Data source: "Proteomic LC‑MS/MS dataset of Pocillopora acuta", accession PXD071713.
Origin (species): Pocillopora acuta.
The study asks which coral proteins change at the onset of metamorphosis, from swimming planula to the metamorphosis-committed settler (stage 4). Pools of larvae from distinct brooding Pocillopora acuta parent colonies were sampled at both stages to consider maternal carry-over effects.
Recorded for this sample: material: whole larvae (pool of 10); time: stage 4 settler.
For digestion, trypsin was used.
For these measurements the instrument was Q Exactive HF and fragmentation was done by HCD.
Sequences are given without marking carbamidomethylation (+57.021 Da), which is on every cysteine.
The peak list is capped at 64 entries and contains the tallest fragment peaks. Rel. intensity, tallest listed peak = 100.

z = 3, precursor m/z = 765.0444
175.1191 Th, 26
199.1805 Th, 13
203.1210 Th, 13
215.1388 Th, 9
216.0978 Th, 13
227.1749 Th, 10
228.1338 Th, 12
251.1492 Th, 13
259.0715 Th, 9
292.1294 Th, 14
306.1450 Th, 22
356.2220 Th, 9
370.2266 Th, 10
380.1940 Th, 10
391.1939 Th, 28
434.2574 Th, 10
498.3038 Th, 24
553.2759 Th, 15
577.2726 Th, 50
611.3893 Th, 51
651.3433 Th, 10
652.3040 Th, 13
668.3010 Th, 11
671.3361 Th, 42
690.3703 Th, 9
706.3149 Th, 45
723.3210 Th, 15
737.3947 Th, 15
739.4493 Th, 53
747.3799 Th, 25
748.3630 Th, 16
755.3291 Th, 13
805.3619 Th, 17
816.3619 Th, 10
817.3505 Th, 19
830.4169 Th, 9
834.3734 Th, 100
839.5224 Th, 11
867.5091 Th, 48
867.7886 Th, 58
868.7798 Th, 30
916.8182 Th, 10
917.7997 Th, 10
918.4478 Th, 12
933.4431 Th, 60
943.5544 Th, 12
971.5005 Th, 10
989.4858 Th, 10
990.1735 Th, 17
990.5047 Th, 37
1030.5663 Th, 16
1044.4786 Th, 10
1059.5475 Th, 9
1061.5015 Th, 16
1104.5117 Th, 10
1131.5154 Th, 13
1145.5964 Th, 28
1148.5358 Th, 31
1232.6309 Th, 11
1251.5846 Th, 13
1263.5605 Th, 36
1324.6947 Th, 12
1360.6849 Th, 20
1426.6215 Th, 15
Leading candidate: LREVLQQYDSQVQEWSER
How sure: 99%
Modified residues: none
Molecular formula: C99H153N29O34
Monoisotopic mass: 2292.1135 Da
Error: -0.9 ppm
Matched intensity: 57%
Bonds covered: 13 of 17
Source protein: Uncharacterized protein (pdam_00001018, A0A3M6T619)
Protein positions: 2258-2275
Order taken from the database: L1-V4, S16-E17
Annotated peaks: 175.1191 [y1], 216.0978 [internal-SQ], 228.1338 [internal-QV], 292.1294 [internal-QY], 370.2266 [b6²⁺], 391.1939 [y3], 434.2574 [b7²⁺], 498.3038 [b4], 577.2726 [y4], 611.3893 [b5], 706.3149 [y5], 739.4493 [b6], 816.3619 [y6-H2O], 817.3505 [y6-NH3], 834.3734 [y6], 867.5091 [b7], 933.4431 [y7], 1030.5663 [b8], 1044.4786 [y8-NH3], 1061.5015 [y8], 1131.5154 [y9-NH3], 1145.5964 [b9], 1148.5358 [y9], 1232.6309 [b10], 1263.5605 [y10], 1360.6849 [b11], 1426.6215 [y11]